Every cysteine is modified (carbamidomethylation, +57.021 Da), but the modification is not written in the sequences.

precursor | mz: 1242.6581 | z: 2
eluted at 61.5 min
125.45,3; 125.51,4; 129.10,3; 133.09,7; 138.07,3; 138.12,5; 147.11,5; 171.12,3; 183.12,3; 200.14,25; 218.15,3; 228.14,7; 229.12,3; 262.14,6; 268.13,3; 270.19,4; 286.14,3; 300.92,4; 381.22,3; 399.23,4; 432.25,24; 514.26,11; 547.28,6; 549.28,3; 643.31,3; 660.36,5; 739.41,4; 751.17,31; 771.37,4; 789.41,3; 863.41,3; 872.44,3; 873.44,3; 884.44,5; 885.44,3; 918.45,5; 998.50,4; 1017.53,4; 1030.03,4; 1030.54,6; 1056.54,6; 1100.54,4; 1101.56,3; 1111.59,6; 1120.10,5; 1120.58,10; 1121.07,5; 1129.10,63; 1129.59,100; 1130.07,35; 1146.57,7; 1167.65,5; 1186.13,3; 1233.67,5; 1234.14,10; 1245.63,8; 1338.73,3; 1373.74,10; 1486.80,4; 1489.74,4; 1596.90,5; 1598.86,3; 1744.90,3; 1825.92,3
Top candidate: NIPTSLDEQIKVEVEELDGLDK (prob. 70%) / NIPTSLDEQIKVEVEEIDGLDK (prob. 30%)
Observed mass: 2483.302 Da
Peaks accounted for (first sequence): 147.11 y1 | 262.14 y2 | 432.25 y4 | 547.28 y5 | 660.36 y6 | 789.41 y7 | 918.45 y8 | 1017.53 y9 | 1146.57 y10 | 1245.63 y11 | 1373.74 y12 | 1486.80 y13 | 1030.03 y18(2+) | 1129.10 y20(2+) | 228.14 b2 | 998.50 b9 | 1111.59 b10 | 1338.73 b12 | 129.10 y1-18 | 1120.10 y20-18(2+) | 1120.58 y20-17(2+) | 200.14 a2 | 1233.67 precursor-18(2+) | 1234.14 precursor-17(2+) | 268.13 int. PTS-18 | 286.14 int. PTS | 399.23 int. IPTS | 514.26 int. PTSLD | 643.31 int. PTSLDE

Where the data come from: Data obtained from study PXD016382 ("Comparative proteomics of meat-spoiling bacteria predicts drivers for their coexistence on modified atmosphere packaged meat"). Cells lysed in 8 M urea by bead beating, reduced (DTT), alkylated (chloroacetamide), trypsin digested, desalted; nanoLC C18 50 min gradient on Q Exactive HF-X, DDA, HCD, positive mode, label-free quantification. Experimental condition: material: bacterial cells; medium: meat simulation medium; time: exponential growth phase. Peptides were produced with trypsin as the protease. Instrument: Q Exactive HF-X, HCD.